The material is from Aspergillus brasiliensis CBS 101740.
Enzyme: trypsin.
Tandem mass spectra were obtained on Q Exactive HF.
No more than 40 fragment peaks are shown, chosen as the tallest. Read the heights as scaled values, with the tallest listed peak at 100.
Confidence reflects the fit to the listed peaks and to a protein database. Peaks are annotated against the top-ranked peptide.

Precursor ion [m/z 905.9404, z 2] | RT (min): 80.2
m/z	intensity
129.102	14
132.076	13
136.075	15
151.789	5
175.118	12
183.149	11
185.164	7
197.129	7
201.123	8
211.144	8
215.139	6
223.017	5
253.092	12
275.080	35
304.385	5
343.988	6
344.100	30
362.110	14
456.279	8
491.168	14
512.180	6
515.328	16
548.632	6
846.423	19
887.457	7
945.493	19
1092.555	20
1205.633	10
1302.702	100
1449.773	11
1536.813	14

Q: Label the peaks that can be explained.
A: y1 +R at 175.12, y4 +VLQ at 515.33, y7 +SED at 846.42, y8 +V at 945.49, y9 +F at 1092.56, y10 +L at 1205.63, y11 +P at 1302.70, y12 +F at 1449.77, y13 +S at 1536.81, b2 +NC(+57.02) at 275.08, b3 +S at 362.11, b3-H2O at 344.10, b4-H2O at 491.17, internal PL-CO at 183.15, internal PL at 211.14

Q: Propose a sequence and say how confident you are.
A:
1) NC(+57.02)SFPLFVSEDVLQR 99%

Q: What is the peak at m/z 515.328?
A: The ion y4 accounts for m/z 515.328: the last 4 residues (VLQR), charge 1+.

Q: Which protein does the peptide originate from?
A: proline--tRNA ligase (ASPBRDRAFT_187593, A0A1L9U5D7), residues 149 to 163.

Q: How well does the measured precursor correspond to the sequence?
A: By calculation the m/z is 905.9433, which means an error of -3.2 ppm.

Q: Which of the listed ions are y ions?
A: y1, y4, y7, y8, y9, y10, y11, y12 and y13.